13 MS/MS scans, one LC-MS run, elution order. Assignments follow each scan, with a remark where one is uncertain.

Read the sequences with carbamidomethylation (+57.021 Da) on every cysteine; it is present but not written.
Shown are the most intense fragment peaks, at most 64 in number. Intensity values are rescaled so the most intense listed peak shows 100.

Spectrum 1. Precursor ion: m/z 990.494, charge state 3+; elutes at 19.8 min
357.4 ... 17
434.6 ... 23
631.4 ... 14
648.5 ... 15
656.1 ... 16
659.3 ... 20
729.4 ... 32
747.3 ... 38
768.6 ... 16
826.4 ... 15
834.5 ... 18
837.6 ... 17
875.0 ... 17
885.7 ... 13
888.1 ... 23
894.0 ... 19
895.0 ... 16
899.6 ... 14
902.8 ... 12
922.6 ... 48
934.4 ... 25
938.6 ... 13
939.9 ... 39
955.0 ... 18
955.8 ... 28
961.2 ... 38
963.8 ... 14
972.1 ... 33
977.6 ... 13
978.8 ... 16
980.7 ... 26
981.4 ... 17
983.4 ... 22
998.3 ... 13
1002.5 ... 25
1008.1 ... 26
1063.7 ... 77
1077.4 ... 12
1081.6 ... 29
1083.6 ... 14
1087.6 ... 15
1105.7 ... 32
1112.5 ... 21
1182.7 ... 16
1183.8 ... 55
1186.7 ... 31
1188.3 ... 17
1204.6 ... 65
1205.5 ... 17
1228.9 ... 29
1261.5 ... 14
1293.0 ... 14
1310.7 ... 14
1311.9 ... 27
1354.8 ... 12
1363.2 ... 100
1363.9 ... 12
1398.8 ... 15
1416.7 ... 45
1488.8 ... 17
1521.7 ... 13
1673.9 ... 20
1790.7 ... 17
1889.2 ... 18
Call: unknown
Measured neutral mass: 2968.460 Da

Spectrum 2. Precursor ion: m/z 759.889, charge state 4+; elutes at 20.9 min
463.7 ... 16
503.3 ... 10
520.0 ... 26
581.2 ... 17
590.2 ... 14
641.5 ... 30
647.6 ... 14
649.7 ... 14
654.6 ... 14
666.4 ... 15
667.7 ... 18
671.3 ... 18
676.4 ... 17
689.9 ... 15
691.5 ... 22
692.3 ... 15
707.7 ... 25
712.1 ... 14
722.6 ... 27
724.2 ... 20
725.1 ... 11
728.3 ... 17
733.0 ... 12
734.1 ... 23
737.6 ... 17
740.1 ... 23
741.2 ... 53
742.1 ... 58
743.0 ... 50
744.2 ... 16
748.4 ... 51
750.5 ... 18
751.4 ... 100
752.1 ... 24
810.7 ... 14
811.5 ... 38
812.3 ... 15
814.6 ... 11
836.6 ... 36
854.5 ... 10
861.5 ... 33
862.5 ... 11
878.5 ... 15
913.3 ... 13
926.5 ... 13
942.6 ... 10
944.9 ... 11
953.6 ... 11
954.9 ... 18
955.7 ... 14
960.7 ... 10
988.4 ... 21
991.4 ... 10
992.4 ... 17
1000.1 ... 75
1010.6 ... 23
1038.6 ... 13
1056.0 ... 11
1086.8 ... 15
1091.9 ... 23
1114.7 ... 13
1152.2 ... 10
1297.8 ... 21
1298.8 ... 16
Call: unknown
Measured neutral mass: 3035.527 Da

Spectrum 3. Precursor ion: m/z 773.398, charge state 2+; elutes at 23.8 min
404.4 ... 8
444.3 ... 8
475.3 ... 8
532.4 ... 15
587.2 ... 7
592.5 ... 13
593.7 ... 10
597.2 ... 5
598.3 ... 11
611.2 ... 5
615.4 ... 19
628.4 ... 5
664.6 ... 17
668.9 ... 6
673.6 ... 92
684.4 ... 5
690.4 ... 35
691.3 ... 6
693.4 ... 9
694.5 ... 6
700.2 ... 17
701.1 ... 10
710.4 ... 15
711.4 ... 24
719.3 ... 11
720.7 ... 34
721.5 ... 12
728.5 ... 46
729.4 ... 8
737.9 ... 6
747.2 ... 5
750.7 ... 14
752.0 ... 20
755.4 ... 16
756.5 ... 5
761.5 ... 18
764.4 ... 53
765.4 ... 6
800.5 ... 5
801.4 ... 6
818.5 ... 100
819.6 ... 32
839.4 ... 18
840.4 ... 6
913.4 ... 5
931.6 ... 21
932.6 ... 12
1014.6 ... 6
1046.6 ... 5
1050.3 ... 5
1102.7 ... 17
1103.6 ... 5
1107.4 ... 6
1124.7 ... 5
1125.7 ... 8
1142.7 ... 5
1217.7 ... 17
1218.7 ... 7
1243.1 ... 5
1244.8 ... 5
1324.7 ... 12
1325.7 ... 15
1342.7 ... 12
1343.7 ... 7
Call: not identified
Measured neutral mass: 1544.781 Da

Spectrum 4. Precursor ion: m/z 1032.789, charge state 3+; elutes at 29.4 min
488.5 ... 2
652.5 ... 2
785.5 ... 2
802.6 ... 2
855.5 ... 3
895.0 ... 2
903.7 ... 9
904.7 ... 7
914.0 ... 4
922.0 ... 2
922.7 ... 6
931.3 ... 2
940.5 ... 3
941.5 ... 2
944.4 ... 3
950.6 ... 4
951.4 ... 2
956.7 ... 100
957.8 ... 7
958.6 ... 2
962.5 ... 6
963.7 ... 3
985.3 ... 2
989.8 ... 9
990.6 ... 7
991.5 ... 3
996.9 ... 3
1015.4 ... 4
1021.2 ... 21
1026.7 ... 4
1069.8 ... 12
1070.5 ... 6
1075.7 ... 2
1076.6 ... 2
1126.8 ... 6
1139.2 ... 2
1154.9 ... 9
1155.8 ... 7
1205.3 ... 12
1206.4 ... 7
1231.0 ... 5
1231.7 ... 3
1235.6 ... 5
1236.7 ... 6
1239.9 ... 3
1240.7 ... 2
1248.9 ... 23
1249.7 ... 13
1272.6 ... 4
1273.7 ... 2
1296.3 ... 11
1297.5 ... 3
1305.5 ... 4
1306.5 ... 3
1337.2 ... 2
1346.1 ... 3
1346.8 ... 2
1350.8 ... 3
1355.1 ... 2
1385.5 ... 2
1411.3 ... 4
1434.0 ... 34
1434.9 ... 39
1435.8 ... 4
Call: unidentified
Measured neutral mass: 3095.345 Da

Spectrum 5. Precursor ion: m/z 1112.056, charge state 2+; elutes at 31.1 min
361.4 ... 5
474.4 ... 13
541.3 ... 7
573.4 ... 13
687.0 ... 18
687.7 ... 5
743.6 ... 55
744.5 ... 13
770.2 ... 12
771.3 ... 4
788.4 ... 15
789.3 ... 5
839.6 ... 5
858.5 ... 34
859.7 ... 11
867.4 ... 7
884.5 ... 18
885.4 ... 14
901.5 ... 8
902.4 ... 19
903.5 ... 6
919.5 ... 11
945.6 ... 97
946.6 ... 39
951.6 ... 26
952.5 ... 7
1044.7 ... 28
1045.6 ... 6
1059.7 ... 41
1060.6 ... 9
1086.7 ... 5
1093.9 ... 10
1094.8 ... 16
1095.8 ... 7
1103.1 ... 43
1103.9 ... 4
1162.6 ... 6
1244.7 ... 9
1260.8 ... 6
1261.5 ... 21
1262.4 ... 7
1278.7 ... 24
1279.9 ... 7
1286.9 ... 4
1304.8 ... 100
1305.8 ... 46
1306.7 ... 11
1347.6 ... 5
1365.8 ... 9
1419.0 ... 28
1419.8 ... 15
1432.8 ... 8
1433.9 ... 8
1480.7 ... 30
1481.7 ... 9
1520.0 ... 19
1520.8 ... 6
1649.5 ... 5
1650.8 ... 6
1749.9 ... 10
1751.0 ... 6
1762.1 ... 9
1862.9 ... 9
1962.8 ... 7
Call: unidentified
Measured neutral mass: 2222.097 Da

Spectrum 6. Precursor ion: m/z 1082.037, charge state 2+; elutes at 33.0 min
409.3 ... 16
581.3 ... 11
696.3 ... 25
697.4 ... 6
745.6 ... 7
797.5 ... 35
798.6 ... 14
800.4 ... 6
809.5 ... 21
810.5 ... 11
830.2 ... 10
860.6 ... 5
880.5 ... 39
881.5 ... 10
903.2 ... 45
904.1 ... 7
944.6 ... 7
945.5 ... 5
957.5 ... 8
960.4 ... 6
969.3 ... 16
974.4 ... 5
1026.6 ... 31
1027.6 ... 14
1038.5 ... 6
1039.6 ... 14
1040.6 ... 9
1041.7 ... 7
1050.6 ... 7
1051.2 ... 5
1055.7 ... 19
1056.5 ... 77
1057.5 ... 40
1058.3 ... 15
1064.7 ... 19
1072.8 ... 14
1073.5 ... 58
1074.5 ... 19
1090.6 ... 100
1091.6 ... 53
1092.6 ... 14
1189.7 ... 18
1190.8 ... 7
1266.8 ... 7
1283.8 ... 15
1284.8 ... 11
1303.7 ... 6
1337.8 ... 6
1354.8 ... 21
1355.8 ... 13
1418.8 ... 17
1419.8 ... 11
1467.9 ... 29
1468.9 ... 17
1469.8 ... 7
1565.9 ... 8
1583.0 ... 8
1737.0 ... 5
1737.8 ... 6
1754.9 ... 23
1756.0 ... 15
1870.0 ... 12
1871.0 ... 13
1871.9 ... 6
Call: LLQENFDNVPLALDTANM[Oxidation]K via the M+1 peak 0.75
Measured neutral mass: 2162.059 Da (M+1 peak)
Peaks accounted for:
b6+	745.6
b7+	860.6
b9+	1073.5
b11+	1283.8
b12+	1354.8
b13+	1467.9
b14+	1583.0
b16+	1754.9
b5-NH3+	581.3
b8-NH3+	957.5
b9-H2O+	1055.7
b9-NH3+	1056.5
b11-NH3+	1266.8
b12-NH3+	1337.8
b14-NH3+	1565.9
b16-H2O+	1737.0
b16-NH3+	1737.8
prec-H2O++	1072.8
b9-NH3+ 13C	1057.5
b9+ 13C	1074.5
b11+ 13C	1284.8
b12+ 13C	1355.8
b13+ 13C	1468.9
b16+ 13C	1756.0

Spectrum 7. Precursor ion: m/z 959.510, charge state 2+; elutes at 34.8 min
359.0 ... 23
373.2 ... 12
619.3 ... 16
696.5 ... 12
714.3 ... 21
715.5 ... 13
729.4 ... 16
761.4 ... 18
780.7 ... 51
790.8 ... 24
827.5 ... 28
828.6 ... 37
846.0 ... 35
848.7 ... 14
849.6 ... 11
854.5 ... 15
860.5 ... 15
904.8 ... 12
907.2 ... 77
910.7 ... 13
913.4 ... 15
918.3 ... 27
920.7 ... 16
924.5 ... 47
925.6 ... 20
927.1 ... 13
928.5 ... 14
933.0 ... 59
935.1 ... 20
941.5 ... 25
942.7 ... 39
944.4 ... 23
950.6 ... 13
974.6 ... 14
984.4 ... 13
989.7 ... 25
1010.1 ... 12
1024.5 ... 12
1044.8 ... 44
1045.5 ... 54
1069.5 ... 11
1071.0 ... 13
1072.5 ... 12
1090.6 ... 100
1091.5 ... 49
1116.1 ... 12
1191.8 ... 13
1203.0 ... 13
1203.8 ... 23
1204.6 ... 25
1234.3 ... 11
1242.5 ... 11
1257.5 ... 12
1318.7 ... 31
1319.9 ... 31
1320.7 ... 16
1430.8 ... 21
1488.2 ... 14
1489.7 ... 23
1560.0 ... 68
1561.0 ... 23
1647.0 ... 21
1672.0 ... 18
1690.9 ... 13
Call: MIIAGIDIGNASTETALAR via the M+1 peak 0.90
Intensity explained: 32% | Measured neutral mass: 1917.005 Da (M+1 peak) | Stretches of unproven order: M1-I3, A4-I6, G9-A11, E14-L17, A18-R19
Peaks accounted for:
y7+	761.4
y8+	848.7
y11+	1090.6
y12+	1203.8
y13+	1318.7
y16+	1560.0
y16++	780.7
b7+	714.3
b8+	827.5
b11+	1069.5
b13+	1257.5
b17+	1672.0
y11-H2O+	1072.5
b7-H2O+	696.5
y11+ 13C	1091.5
y16+ 13C	1561.0

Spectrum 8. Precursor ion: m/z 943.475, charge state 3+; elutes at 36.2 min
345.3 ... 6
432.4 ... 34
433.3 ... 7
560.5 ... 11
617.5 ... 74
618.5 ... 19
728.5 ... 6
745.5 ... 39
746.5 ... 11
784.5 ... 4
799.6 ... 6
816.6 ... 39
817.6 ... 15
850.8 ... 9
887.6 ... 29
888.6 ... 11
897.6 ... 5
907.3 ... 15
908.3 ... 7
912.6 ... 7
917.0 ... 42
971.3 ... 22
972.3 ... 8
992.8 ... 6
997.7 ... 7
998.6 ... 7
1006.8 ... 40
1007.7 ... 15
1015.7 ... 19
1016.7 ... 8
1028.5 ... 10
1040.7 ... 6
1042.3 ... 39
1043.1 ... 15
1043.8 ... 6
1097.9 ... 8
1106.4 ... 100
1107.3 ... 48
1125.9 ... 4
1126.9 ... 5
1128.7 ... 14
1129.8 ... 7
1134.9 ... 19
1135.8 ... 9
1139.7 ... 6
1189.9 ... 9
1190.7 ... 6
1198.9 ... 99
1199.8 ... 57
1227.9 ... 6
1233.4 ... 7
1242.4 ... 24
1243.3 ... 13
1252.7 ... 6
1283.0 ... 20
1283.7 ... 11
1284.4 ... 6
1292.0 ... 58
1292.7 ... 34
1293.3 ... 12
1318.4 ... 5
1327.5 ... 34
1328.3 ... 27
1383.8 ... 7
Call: no reliable match
Measured neutral mass: 2827.403 Da

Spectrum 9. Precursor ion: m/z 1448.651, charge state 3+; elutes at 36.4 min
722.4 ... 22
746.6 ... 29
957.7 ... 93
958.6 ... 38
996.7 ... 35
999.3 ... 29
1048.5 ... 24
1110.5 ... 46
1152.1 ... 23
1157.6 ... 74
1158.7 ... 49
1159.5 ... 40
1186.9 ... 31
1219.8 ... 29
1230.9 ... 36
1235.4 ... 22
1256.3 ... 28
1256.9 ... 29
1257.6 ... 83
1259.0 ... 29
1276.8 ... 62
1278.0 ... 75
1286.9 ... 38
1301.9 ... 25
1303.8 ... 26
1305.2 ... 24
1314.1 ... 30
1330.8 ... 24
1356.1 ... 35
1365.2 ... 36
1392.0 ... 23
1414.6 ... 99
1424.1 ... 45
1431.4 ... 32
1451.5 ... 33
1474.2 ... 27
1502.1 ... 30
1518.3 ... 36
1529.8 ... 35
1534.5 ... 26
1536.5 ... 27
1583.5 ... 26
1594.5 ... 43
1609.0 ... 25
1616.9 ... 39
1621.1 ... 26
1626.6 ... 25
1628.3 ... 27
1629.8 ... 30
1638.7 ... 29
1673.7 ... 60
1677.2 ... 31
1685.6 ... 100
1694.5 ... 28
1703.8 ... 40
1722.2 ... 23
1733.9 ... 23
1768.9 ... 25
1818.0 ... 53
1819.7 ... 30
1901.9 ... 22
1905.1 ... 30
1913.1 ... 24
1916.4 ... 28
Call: unknown
Measured neutral mass: 4342.931 Da

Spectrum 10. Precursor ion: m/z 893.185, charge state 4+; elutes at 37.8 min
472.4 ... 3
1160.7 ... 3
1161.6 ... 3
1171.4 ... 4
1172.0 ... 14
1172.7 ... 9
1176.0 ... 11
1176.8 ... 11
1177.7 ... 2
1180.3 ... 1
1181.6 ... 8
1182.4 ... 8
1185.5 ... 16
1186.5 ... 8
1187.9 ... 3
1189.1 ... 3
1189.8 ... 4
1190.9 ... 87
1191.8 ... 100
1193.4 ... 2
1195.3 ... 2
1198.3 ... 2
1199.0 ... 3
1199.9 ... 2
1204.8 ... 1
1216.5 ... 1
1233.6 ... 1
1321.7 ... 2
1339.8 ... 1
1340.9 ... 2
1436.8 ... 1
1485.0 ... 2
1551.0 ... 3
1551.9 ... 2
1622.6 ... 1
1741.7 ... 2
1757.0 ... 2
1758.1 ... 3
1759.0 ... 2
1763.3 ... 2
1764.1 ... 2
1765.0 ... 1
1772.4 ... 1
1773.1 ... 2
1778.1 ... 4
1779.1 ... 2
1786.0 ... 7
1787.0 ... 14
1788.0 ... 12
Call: no reliable match
Measured neutral mass: 3568.711 Da

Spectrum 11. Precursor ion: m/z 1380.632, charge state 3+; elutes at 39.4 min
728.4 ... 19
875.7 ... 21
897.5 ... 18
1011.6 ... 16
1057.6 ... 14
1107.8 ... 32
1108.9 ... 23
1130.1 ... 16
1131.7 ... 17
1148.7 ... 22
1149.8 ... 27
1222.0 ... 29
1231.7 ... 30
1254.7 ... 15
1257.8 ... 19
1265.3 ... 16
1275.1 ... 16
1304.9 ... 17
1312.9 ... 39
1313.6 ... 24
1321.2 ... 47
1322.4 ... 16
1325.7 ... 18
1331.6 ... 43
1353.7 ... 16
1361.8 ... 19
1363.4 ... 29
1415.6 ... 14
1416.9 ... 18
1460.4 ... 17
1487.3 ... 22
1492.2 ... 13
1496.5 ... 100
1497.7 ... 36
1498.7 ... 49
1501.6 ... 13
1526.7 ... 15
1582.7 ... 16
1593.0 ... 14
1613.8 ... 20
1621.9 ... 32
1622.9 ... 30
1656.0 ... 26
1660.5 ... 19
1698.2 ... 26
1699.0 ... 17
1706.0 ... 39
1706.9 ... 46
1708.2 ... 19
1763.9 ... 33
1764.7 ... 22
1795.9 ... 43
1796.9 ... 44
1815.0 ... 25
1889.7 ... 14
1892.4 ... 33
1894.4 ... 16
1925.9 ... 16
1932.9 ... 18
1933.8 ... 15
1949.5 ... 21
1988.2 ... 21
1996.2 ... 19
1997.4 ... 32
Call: no peptide assigned
Measured neutral mass: 4138.874 Da

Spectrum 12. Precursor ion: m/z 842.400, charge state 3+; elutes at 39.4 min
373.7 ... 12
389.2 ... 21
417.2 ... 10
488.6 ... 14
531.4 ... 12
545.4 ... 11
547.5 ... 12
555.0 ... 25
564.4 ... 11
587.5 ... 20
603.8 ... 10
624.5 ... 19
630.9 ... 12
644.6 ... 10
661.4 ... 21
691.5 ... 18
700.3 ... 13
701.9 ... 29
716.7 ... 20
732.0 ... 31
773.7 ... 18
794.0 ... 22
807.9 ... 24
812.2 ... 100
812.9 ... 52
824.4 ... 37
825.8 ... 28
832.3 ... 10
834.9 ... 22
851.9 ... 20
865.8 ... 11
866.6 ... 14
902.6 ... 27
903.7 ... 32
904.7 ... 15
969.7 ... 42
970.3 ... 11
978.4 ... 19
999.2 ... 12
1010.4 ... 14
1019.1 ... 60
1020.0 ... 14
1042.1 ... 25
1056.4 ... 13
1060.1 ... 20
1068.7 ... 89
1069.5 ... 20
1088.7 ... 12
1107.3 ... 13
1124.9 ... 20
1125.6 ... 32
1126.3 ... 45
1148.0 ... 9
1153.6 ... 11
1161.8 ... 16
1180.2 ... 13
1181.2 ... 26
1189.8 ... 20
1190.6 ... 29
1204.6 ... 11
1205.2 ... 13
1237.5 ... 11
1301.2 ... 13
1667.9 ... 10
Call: no confident match
Measured neutral mass: 2524.178 Da

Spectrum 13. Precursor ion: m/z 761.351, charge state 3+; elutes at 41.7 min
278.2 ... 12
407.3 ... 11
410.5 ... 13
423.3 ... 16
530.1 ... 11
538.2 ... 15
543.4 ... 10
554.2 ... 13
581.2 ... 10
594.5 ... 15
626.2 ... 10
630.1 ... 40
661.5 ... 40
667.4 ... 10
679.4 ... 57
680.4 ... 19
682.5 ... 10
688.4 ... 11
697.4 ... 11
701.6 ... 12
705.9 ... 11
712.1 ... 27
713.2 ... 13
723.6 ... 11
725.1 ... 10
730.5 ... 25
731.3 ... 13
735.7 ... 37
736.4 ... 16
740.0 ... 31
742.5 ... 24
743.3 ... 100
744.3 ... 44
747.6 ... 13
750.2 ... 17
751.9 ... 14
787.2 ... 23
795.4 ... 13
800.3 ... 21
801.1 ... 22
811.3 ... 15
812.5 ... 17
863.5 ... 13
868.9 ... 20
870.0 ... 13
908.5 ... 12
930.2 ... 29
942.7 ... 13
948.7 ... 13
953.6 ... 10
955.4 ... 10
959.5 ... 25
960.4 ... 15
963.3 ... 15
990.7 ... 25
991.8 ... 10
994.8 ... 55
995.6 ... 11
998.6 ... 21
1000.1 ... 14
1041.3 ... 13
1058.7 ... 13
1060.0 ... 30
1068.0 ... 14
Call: no peptide assigned
Measured neutral mass: 2281.031 Da

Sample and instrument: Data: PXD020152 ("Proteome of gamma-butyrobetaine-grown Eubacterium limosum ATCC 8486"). Sampled organism(s): Eubacterium limosum. Experimental condition: strain: ATCC 8486; genome: CP019962.1; material: cells; treatment: gamma-butyrobetaine as growth substrate; dose: 50 mM; medium: defined anaerobic low salt medium. Digested with trypsin. Data were collected on Orbitrap Fusion. Fragment m/z values are accurate only to about 0.5.